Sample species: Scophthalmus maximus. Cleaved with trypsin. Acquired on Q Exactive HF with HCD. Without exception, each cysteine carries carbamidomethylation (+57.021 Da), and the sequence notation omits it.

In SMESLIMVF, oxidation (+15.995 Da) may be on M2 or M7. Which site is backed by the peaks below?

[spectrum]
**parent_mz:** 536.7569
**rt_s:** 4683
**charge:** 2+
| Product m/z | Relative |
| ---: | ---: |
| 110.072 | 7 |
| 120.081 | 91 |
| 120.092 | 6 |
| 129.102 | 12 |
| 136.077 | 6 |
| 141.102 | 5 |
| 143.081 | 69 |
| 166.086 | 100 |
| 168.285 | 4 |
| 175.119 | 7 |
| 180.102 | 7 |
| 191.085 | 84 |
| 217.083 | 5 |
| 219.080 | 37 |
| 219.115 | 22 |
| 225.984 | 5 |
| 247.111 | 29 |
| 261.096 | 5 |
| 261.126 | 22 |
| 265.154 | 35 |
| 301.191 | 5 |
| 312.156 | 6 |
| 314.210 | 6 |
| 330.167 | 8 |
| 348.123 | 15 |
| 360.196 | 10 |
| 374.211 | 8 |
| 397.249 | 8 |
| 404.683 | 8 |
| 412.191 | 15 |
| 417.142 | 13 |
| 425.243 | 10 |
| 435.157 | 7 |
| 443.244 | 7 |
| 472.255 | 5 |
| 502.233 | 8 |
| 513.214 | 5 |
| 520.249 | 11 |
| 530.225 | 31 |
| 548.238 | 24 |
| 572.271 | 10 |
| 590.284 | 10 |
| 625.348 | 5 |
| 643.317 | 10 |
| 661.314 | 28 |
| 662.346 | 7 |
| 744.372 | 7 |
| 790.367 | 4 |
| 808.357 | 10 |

Ion evidence (b2 at 219.080, b3 at 348.123 and b5 at 548.238) fits M7, not M2. Site = M7; peptide = SMESLIM(+15.99)VF.

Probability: 99%
Matched peaks:
ion	m/z
immonium F	120.08
y1	166.09
a2	191.09
int ES	217.08
b2	219.08
int M(+15.99)V-CO	219.12
int M(+15.99)V	247.11
int IM(+15.99)	261.13
y2	265.15
int ESL-H2O	312.16
int SLI	314.21
int ESL	330.17
b3	348.12
int IM(+15.99)V	360.20
int LIM(+15.99)	374.21
y3	412.19
b4-H2O	417.14
b4	435.16
b5-H2O	530.23
b5	548.24
b6-H2O	643.32
b7	808.36